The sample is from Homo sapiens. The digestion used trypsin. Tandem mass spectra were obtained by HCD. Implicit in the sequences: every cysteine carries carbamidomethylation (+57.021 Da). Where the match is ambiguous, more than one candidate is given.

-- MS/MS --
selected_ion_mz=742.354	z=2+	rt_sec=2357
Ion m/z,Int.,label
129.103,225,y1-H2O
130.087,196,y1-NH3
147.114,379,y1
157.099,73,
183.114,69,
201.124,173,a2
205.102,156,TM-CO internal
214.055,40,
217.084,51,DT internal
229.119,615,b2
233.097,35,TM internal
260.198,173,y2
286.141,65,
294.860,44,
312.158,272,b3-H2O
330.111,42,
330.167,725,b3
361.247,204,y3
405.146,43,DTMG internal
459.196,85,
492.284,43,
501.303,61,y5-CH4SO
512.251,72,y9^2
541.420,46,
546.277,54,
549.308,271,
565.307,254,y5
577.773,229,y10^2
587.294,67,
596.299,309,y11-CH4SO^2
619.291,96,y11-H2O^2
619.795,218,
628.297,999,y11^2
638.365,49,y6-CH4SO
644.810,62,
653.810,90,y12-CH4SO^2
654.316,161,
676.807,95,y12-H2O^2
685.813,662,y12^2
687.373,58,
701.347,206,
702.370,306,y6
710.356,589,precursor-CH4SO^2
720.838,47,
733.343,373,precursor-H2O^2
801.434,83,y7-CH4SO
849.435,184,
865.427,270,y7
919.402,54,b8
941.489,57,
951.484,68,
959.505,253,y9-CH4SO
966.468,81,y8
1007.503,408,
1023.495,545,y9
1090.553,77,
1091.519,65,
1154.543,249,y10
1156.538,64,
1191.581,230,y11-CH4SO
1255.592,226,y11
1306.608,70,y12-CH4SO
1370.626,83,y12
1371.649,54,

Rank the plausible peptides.
1. IDTMGTYHGM[Oxidation]TLK (99%)

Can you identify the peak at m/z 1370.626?
The ion y12 accounts for m/z 1370.626: the last 12 residues (DTMGTYHGMTLK), charge 1+.

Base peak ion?
At m/z 628.297: y11^2, corresponding to the last 11 residues (TMGTYHGMTLK), charge 2+.

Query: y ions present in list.
y1, y2, y3, y5, y6, y7, y8, y9, y10, y11 and y12.